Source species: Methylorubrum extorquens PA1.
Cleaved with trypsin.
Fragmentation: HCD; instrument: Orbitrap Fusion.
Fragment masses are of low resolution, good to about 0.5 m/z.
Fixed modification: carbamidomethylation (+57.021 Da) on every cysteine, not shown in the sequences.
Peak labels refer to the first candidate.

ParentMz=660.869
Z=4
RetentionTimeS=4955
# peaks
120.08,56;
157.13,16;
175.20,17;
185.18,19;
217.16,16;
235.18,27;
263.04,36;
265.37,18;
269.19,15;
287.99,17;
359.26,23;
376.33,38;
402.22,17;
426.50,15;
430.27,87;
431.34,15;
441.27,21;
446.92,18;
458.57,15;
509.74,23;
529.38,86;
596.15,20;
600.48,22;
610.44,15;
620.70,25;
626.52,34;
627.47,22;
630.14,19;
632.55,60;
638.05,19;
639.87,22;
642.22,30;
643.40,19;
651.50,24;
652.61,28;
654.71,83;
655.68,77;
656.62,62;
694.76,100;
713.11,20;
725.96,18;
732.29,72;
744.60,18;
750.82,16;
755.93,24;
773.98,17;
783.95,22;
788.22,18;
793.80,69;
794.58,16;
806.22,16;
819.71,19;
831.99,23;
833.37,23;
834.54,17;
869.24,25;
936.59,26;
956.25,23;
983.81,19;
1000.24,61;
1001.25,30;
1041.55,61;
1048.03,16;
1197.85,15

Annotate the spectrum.
y1 = 175.20, y3 = 359.26, y4 = 430.27, y5 = 529.38, y5(2+) = 265.37, y6 = 642.22, y18(2+) = 956.25, y20(2+) = 1041.55, y20(3+) = 694.76, y21(3+) = 732.29, y24(3+) = 831.99, b2 = 263.04, b3 = 376.33, b19(2+) = 1000.24, y1-H2O = 157.13, a2 = 235.18, b15(2+) or y23(3+) = 793.80, Imm-F = 120.08, y4+i = 431.34

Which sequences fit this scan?
1. FDLALGLNAAGKREEAVDQLVAIAR (prob. 99%)

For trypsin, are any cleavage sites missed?
The chain stayed uncut after K12 and R13, which makes 2.